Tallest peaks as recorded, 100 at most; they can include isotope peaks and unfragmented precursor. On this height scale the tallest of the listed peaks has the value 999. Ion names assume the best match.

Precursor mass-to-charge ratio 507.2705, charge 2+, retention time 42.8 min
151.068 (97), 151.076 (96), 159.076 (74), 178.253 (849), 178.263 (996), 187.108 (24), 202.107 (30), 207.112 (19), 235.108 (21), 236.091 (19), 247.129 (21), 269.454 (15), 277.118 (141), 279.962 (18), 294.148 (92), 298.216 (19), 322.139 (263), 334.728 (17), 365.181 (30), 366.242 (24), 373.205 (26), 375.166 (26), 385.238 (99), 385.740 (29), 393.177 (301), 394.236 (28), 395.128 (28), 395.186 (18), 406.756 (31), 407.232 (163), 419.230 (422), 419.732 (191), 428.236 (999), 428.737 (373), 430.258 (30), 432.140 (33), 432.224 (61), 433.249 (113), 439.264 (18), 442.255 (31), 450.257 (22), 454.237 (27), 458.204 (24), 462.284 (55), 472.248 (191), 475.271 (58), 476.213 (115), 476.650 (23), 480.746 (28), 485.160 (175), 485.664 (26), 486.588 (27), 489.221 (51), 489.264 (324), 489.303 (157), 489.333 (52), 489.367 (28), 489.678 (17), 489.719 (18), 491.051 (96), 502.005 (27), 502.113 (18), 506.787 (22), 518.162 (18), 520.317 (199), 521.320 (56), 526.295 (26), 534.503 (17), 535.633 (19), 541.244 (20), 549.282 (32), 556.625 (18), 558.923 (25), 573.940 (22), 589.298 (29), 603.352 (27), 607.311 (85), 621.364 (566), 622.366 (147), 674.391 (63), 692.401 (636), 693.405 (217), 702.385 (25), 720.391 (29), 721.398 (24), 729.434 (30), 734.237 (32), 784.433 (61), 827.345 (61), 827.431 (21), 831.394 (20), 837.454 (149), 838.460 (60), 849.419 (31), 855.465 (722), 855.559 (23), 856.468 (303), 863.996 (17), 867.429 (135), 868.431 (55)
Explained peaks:
* 294.148 = y2 +M[Oxidation]K
* 407.232 = y3 +L
* 520.317 = y4 +L
* 621.364 = y5 +T
* 692.401 = y6 +A
* 855.465 = y7 +Y
* 428.236 = y7++
* 159.076 = b2 +SA
* 322.139 = b3 +Y
* 393.177 = b4 +A
* 607.311 = b6 +TL
* 720.391 = b7 +L
* 867.429 = b8 +M[Oxidation]
* 277.118 = y2-NH3
* 603.352 = y5-H2O
* 674.391 = y6-H2O
* 837.454 = y7-H2O
* 419.230 = y7-H2O++
* 375.166 = b4-H2O
* 476.213 = b5-H2O
* 589.298 = b6-H2O
* 702.385 = b7-H2O
* 849.419 = b8-H2O
* 365.181 = a4
* 475.271 = precursor-CH4SO++
* 207.112 = int(AY-CO)
* 235.108 = int(AY)
* 419.732 = y7-H2O++ 13C
* 428.737 = y7++ 13C
* 521.320 = y4 13C
* 622.366 = y5 13C
* 693.405 = y6 13C
* 721.398 = b7 13C
* 838.460 = y7-H2O 13C
* 856.468 = y7 13C
* 868.431 = b8 13C
Best candidate: SAYATLLM[Oxidation]K [secure, 99%]
Mods: oxidation on M8 | Matched intensity: 60% | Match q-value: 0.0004 | Protein: Protein FAM168A (FAM168A, Q92567) | Location: 57-65 | Stretches of unproven order: S1-A2

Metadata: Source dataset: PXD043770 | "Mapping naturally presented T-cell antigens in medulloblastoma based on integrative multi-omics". Sample source (organism): Homo sapiens. Recorded for this sample: material: brain tumor tissue; clinical group: medulloblastoma; extract: HLA class I immunoprecipitation (W6/32). Prep note: protease digestion skipped. Setup: Orbitrap Fusion Lumos, CID.